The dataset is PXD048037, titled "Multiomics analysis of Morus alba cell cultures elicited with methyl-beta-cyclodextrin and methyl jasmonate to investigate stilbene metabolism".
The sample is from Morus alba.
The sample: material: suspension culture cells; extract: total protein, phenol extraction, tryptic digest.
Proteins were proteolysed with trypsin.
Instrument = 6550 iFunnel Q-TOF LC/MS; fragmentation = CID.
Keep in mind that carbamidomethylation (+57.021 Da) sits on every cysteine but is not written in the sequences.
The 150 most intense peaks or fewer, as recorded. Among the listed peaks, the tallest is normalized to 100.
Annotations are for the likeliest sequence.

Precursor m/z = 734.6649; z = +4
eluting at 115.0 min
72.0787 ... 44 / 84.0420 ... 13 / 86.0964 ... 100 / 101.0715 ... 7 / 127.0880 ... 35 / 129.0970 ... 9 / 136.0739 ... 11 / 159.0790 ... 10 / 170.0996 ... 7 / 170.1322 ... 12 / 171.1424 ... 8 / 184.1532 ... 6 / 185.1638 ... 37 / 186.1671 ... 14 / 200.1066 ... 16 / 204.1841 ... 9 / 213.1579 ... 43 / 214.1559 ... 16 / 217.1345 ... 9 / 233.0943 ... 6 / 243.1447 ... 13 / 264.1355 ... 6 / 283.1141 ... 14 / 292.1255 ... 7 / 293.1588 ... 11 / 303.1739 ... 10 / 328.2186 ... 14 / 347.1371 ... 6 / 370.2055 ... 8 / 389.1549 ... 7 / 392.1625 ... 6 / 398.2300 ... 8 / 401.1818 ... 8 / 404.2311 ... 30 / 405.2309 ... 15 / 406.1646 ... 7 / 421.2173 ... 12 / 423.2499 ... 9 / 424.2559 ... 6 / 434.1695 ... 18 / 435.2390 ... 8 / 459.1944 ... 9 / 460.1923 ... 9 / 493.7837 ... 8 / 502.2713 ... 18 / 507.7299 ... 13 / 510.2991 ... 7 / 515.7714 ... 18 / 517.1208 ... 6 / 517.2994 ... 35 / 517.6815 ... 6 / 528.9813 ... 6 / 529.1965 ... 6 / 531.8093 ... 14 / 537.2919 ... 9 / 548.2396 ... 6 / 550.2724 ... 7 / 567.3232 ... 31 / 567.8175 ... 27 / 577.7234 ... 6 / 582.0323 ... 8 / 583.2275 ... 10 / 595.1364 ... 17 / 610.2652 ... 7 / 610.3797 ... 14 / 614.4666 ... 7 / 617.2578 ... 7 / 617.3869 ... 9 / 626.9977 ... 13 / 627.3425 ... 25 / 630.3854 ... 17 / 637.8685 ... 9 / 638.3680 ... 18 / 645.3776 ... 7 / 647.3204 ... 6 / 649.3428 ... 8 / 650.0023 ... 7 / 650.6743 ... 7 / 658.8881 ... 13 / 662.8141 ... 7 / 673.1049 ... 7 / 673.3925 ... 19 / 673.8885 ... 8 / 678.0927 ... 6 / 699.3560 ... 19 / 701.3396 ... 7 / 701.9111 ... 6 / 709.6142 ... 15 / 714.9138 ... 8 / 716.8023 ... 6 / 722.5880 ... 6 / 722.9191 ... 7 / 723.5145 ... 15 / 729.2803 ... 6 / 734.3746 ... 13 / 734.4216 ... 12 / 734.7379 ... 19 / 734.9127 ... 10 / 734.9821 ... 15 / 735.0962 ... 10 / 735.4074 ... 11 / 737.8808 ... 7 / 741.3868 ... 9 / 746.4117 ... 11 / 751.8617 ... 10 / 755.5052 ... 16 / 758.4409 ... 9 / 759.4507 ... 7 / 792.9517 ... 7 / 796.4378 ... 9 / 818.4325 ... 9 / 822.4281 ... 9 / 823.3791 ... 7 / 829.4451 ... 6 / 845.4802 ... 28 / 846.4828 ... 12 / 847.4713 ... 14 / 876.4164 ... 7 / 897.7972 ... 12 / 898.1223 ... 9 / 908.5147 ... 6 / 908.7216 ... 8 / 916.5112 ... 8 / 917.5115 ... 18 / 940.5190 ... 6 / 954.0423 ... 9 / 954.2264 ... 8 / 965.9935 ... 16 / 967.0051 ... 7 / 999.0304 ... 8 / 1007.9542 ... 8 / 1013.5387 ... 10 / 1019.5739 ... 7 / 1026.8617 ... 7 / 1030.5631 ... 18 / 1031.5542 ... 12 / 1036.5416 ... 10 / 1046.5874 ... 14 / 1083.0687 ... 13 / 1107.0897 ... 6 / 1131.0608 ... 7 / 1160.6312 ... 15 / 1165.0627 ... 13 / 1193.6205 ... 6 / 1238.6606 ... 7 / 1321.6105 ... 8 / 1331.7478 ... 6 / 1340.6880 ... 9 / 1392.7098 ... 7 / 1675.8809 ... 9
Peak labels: 72.08: immonium V | 86.10: immonium L/I | 101.07: immonium Q | 136.07: immonium Y | 185.16: a2 | 213.16: b2 | 303.17: y2 | 328.22: int LIT | 404.23: y3 | 405.23: y3 M+1 | 423.25: y7(2+) | 515.77: y9(2+) | 517.30: y4 | 630.39: y5 | 637.87: b11(2+) | 673.39: b12(2+) | 673.89: b12(2+) M+1 | 737.88: y13-NH3(2+) | 746.41: y13(2+) | 758.44: y6 | 759.45: y6 M+1 | 822.43: y15-H2O(2+) | 845.48: y7 | 846.48: y7 M+1 | 916.51: y8 | 1013.54: y9-NH3 | 1030.56: y9 | 1193.62: y10 | 1392.71: y12
Interpretation: VLPSIIHETLK(carb)AVVAQYNASQLITQR (probable)
Modifications: carbamylation on K11 | Monoisotopic mass: 2934.6291 Da | Share of listed intensity explained: 31% | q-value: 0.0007 | Source protein: Prohibitin (L484_010535, W9R5K3) | Stretches of unproven order: V1-L2, P3-K11, A15-Q16, Q25-R26